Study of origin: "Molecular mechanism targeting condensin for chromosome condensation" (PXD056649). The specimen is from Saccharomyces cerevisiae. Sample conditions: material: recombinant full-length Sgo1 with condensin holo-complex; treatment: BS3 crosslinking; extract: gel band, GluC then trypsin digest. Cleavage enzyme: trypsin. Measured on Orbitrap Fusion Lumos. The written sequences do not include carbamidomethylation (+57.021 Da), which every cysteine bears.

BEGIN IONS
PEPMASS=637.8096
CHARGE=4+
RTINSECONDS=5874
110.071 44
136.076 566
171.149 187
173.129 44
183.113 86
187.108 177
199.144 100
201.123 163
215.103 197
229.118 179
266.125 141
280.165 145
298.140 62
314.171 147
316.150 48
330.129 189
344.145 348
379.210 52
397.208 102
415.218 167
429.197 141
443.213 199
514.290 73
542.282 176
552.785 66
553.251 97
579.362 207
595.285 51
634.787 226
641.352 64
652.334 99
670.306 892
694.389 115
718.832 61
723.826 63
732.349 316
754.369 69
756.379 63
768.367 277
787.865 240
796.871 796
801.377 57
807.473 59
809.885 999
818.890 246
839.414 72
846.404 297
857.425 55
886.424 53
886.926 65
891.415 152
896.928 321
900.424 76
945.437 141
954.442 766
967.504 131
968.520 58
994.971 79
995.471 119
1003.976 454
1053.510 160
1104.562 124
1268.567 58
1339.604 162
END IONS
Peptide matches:
1. LDDVVVDTVECAQHCIDYLRK (prob. 99%)
Mods: only the fixed ones; Elemental formula: C108H174N30O37S2; Monoisotopic mass: 2547.2098 Da; Error: -0.2 ppm; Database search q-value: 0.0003; Protein's organism: Saccharomyces cerevisiae; Precursor neutral mass: 2547.209 Da
Ion assignments: 796.87 = y12 2+, 954.44 = y15 2+, 136.08 = immonium Y, 1003.98 = y16 2+, 344.15 = b3, 896.93 = y14 2+, 732.35 = y11 2+, 846.40 = y13 2+, 787.87 = y12-H2O 2+, 579.36 = y4, 443.21 = b4, 215.10 = int(DV), 330.13 = int(DDV), 171.15 = int(VV-CO), 229.12 = b2, 187.11 = int(DV-CO), 542.28 = b5, 415.22 = a4, 201.12 = a2, 1053.51 = y17 2+, 314.17 = int(DVV), 266.13 = int(QH), 945.44 = y15-H2O 2+, 429.20 = int(DDVV), 967.50 = y7, 1104.56 = y8, 995.47 = y16-NH3 2+, 694.39 = y5, 199.14 = int(VV), 652.33 = y10 2+, 994.97 = y16-H2O 2+, 514.29 = a5, 839.41 = b8-H2O, 552.79 = y8 2+, 641.35 = b6, 756.38 = b7, 807.47 = y6, 801.38 = b20 3+, 857.43 = b8, 316.15 = a3, 110.07 = immonium H